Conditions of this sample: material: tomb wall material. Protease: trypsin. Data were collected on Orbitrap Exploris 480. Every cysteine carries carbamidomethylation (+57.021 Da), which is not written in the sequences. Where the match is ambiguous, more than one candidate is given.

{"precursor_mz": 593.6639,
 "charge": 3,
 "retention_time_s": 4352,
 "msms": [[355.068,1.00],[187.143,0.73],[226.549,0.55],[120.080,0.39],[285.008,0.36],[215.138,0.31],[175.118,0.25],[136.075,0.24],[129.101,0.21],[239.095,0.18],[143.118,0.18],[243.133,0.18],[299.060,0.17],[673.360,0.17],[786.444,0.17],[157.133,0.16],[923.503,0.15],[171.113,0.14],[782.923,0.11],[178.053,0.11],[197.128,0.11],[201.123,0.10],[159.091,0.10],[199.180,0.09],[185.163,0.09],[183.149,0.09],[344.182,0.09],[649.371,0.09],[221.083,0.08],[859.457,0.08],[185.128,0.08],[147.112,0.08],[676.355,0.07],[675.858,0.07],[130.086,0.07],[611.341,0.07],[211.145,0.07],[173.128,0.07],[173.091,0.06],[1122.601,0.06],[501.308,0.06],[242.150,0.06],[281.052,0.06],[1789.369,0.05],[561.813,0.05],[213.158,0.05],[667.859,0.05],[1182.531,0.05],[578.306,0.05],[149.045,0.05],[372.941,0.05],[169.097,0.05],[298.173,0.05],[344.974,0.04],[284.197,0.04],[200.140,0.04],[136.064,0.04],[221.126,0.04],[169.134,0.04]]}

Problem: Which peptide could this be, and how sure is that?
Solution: TLTLEVAQHLGDNLVR
Estimated confidence: strong, 90%

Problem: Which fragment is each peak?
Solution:
  175.118 y1
  187.143 a2
  197.128 b2-H2O
  215.138 b2
  298.173 b3-H2O
  344.182 int(TLE)
  501.308 y4
  611.341 y11²⁺
  673.360 y6
  675.858 y12²⁺
  676.355 y12²⁺ 13C
  782.923 y14²⁺
  786.444 y7
  923.503 y8
  1122.601 y10

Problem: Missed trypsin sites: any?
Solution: It has none.

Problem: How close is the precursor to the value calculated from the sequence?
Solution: Theoretical m/z 593.6635; mass error +0.7 ppm.

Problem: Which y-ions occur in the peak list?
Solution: y1, y4, y6, y7, y8, y10, y11, y12 and y14.

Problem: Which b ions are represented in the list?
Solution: b2.